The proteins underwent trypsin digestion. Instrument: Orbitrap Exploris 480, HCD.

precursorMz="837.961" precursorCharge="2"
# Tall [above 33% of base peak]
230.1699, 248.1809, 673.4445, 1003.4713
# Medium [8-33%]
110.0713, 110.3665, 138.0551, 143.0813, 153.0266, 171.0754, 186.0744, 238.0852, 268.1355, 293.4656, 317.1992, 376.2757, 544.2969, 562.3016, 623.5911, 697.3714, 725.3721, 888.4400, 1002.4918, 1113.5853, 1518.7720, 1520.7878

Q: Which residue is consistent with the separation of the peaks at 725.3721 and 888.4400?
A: Between the peaks lies a gap of 163.0679, matching tyrosine (Y), for which the residue mass is 163.0633.

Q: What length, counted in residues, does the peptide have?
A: Peptide length = 11 residues.

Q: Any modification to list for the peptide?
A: Yes, as follows: a TMT 6/10/11-plex tag on the N-terminus and a TMT 6/10/11-plex tag on K11.

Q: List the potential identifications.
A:
- (+229.16)-SGSTYYNPSLK(+229.16)	0.99

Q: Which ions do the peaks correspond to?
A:
tag ion 230.1699
b1+ 317.1992
y1+ 376.2757
b4-H2O+ 544.2969
b4+ 562.3016
y4+ 673.4445
a5+ 697.3714
b5+ 725.3721
b6+ 888.4400
b7+ 1002.4918

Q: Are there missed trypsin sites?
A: No, none.

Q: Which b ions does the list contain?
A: b1, b4, b5, b6 and b7.

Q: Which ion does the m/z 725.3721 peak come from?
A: m/z 725.3721 is assigned as b5+, that is, the first 5 residues (SGSTY), charge 1+.

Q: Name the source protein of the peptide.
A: Immunoglobulin heavy variable 4-28 (IGHV4-28, A0A0C4DH34), residues 74 to 84 (not unique: other genes encoding it, 5).